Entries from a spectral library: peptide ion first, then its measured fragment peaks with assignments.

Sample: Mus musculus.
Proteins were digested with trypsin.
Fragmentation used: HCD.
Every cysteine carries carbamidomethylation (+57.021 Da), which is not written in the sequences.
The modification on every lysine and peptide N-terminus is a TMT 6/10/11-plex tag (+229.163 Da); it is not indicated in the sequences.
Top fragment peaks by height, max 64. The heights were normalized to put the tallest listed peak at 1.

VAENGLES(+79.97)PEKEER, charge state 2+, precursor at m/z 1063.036
peak 112.088 / 0.02 immonium R-NH3
peak 138.055 / 0.02
peak 156.124 / 0.01
peak 173.150 / 0.02
peak 175.120 / 0.13 y1+
peak 176.161 / 0.01
peak 204.088 / 0.02
peak 230.171 / 0.36 whole tag
peak 301.245 / 0.17 a1+
peak 304.162 / 0.06 y2+
peak 329.239 / 0.21 b1+
peak 372.282 / 0.02 a2+
peak 400.276 / 0.14 b2+
peak 433.205 / 0.02 y3+
peak 501.327 / 0.02 a3+
peak 529.320 / 0.12 b3+
peak 643.363 / 0.08 b4+
peak 672.392 / 0.01 a5+
peak 692.866 / 0.02 y10-H3PO4++
peak 700.383 / 0.08 b5+
peak 749.891 / 0.04 y11-H3PO4++
peak 785.475 / 0.07 a6+
peak 790.464 / 0.08 y4+
peak 813.469 / 0.07 b6+
peak 849.932 / 0.05 y13-H3PO4++
peak 860.456 / 0.01
peak 926.985 / 0.02 b13-H3PO4++
peak 929.478 / 0.02
peak 935.997 / 0.02
peak 942.511 / 0.05 b7+
peak 956.526 / 0.02
peak 984.026 / 0.06
peak 993.036 / 0.08
peak 997.023 / 0.02
peak 999.535 / 0.01 y6-NH3+
peak 1005.042 / 0.12
peak 1005.532 / 0.19
peak 1011.533 / 0.15 b8-H3PO4+
peak 1014.047 / 1.00 p-H3PO4++
peak 1014.536 / 0.10
peak 1016.561 / 0.27 y6+
peak 1023.054 / 0.38
peak 1029.543 / 0.05
peak 1085.578 / 0.07 y7-H3PO4+
peak 1103.598 / 0.02
peak 1214.618 / 0.05 y8-H3PO4+
peak 1237.625 / 0.04 b10-H3PO4+
peak 1327.708 / 0.01 y9-H3PO4+
peak 1384.728 / 0.05 y10-H3PO4+
peak 1481.741 / 0.01
peak 1498.763 / 0.05 y11-H3PO4+
peak 1516.765 / 0.01
peak 1572.226 / 0.01
peak 1627.827 / 0.02 y12-H3PO4+
peak 1681.813 / 0.02
peak 1698.855 / 0.10 y13-H3PO4+
peak 1797.917 / 0.04
peak 1851.924 / 0.03
peak 1854.958 / 0.03
peak 1868.940 / 0.04
peak 1869.954 / 0.07
peak 1871.976 / 0.09
peak 1887.964 / 0.01
peak 1890.968 / 0.02
Estimated confidence: 99%